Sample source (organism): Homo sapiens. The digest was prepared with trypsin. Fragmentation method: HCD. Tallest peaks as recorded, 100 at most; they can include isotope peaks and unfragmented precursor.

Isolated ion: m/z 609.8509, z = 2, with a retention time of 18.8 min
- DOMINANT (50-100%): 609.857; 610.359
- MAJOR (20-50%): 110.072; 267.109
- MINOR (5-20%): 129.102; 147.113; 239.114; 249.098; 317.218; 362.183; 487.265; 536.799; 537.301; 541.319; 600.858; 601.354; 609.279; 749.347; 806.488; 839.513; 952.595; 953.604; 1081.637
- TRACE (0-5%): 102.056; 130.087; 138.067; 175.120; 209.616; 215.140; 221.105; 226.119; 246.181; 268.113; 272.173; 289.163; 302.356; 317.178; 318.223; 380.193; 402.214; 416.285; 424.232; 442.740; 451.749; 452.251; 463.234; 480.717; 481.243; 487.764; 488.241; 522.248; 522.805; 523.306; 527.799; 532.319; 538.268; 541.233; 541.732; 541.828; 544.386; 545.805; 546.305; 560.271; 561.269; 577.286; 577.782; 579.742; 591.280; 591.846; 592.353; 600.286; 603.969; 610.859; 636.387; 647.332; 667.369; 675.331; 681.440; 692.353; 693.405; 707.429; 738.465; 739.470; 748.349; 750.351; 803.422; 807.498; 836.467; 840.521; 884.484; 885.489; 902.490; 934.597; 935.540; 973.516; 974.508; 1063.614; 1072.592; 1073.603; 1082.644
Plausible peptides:
#1 HELTGHKVAVK | 99%
Precursor mass error: -0.7 ppm
Taxon: Homo sapiens
Peak assignments: 102.06 immonium E, 110.07 immonium H, 129.10 y1-H2O, 130.09 y1-NH3, 147.11 y1, 215.14 internal LT, 239.11 a2, 246.18 y2, 249.10 b2-H2O, 267.11 b2, 268.11 b2 iso1, 317.22 y3, 318.22 y3 iso1, 362.18 b3-H2O, 380.19 b3, 402.21 b7++, 416.29 y4, 424.23 internal TGHK, 442.74 b8-H2O++, 451.75 b8++, 452.25 b8++ iso1, 463.23 b4-H2O, 481.24 b4, 487.27 b9++, 487.76 b9++ iso1, 527.80 b10-H2O++, 532.32 y10-H2O++, 536.80 b10++, 537.30 b10++ iso1, 538.27 b5, 541.32 y10++, 544.39 y5, 600.86 p-H2O++, 601.35 p-H2O++ iso1, 609.86 p++, 610.36 p++ iso1, 610.86 p++ iso2, 647.33 a6, 675.33 b6, 681.44 y6, 738.47 y7, 739.47 y7 iso1, 803.42 b7, 839.51 y8, 840.52 y8 iso1, 884.48 b8-H2O, 885.49 b8-H2O iso1, 902.49 b8, 934.60 y9-H2O, 952.60 y9, 953.60 y9 iso1, 973.52 b9, 1063.61 y10-H2O, 1072.59 b10, 1073.60 b10 iso1, 1081.64 y10, 1082.64 y10 iso1